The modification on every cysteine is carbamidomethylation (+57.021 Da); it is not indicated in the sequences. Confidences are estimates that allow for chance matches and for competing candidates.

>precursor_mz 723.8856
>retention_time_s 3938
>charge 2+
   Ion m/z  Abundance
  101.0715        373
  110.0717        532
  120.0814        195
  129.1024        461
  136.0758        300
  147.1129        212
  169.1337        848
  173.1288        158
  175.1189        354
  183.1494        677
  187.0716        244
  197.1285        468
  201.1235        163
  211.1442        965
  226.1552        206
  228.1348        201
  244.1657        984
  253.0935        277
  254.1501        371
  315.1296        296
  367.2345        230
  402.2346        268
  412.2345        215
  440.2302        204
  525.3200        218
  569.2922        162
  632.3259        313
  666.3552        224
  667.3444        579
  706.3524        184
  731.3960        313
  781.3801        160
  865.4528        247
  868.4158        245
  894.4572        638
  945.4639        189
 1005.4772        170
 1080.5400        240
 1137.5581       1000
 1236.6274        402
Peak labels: 129.1024 y1-H2O, 136.0758 Y immonium, 147.1129 y1, 169.1337 internal PV-CO, 173.1288 internal VT-CO, 183.1494 a2, 197.1285 internal PV, 201.1235 internal VT, 211.1442 b2, 226.1552 y2-H2O, 244.1657 y2, 254.1501 internal PVG, 367.2345 b4, 402.2346 y4, 440.2302 internal PVGW, 632.3259 y6, 667.3444 y12^2, 731.3960 y7, 894.4572 y8, 1080.5400 y9, 1137.5581 y10, 1236.6274 y11
Peptide call: LPVGWYVTESAPK
Probability correct: 99%
Modifications: none
Elemental formula: C69H103N15O19
Theoretical neutral mass: 1445.7555 Da
Precursor mass error: +0.8 ppm
Bonds covered: 10 of 12
Species: Myxococcus xanthus
Stretches of unproven order: T8-E9, S10-A11

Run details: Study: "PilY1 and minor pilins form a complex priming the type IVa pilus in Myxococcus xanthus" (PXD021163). Material from Myxococcus xanthus DK 1622 was analysed. Sample details: strain: DK1622 derivative. For digestion, trypsin was used. Source instrument: Q Exactive.